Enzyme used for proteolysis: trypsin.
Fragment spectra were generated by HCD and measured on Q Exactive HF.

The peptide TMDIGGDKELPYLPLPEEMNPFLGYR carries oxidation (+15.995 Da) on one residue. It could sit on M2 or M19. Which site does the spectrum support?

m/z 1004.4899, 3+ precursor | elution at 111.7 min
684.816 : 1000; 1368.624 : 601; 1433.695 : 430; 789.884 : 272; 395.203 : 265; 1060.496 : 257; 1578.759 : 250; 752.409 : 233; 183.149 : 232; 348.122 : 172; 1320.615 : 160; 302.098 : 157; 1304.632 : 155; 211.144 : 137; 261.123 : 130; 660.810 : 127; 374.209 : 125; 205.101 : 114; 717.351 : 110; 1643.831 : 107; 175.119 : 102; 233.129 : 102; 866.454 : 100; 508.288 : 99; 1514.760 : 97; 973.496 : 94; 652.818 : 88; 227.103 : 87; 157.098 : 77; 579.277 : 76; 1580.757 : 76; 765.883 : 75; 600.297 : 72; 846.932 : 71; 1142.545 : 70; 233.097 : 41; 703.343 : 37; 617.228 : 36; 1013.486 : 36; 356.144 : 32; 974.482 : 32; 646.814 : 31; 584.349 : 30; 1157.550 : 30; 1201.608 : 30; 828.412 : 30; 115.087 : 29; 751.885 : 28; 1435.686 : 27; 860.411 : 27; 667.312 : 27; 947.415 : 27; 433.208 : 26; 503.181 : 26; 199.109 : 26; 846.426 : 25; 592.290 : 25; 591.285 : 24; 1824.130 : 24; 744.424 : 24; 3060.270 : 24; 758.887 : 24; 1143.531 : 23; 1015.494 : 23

The position is M19, as in TMDIGGDKELPYLPLPEEM[+15.9949]NPFLGYR. y11(2+) at 684.816, y11 at 1368.624 and b13 at 1433.695 can be explained by M19 but not by M2.

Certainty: 99%
Ion assignments: 175.12: y1 | 183.15: internal LP-28 | 199.11: internal PE-28 | 205.10: a2 | 211.14: internal LP | 227.10: internal PE | 233.10: b2 | 233.13: internal PY-28 | 261.12: internal PY | 348.12: b3 | 356.14: internal PEE | 374.21: internal LPY | 395.20: y3 | 503.18: internal PEEM[+15.9949] | 508.29: y4 | 579.28: b11(2+) | 617.23: internal PEEM[+15.9949]N | 652.82: y11-64(2+) | 660.81: b12(2+) | 684.82: y11(2+) | 717.35: b13(2+) | 752.41: y6 | 765.88: b14(2+) | 789.88: y13(2+) | 846.43: y14(2+) | 866.45: y7 | 947.42: b9 | 1013.49: y8 | 1060.50: b10 | 1157.55: b11 | 1304.63: y11-64 | 1320.62: b12 | 1368.62: y11 | 1433.70: b13 | 1514.76: y13-64 | 1578.76: y13 | 1643.83: b15